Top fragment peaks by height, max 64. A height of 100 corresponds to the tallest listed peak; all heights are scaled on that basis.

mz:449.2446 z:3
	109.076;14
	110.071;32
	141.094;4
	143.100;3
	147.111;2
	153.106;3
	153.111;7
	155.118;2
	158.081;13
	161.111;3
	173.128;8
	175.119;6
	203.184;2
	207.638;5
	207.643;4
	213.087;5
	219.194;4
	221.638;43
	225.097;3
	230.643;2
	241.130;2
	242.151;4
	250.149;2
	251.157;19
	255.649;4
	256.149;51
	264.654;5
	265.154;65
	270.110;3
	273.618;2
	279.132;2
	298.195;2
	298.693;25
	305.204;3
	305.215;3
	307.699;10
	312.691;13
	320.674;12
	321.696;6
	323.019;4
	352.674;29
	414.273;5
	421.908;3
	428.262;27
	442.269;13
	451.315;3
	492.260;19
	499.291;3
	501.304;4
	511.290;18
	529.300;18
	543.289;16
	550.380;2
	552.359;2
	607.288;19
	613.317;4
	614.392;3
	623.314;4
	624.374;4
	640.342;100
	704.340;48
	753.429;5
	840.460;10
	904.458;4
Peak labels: {"y1 +R": 175.119, "y4 +GLM(+15.99)": 492.260, "y5 +D": 607.288, "y6 +P": 704.340, "y6²⁺": 352.674, "y8 +SL": 904.458, "b1 +(+304.21)-H": 442.269, "b1²⁺": 221.638, "b2 +S": 529.300, "b2²⁺": 265.154, "b3²⁺ +L": 321.696, "y4-CH4SO": 428.262, "y5-CH4SO": 543.289, "y6-CH4SO": 640.342, "y6-CH4SO²⁺": 320.674, "y7-CH4SO": 753.429, "y8-CH4SO": 840.460, "b2-H2O": 511.290, "b2-H2O²⁺": 256.149, "b3-H2O": 624.374, "b3-H2O²⁺": 312.691, "a1": 414.273, "a2": 501.304, "a3": 614.392, "internal PD": 213.087, "internal PDG": 270.110, "immonium H": 110.071, "whole tag": 305.215}
Candidate peptides:
1. (+304.21)-HSLPDGLM(+15.99)R [near certain]
PTMs: an iTRAQ 8-plex tag on the N-terminus and oxidation on M8; Monoisotopic mass: 1344.7127 Da; Error: -0.5 ppm; Order taken from the database: G6-M8

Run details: Biological source: Phaeodactylum tricornutum. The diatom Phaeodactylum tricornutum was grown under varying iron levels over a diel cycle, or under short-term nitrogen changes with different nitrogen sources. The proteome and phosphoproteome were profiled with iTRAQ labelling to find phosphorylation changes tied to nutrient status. These spectra were measured on LTQ Orbitrap Velos.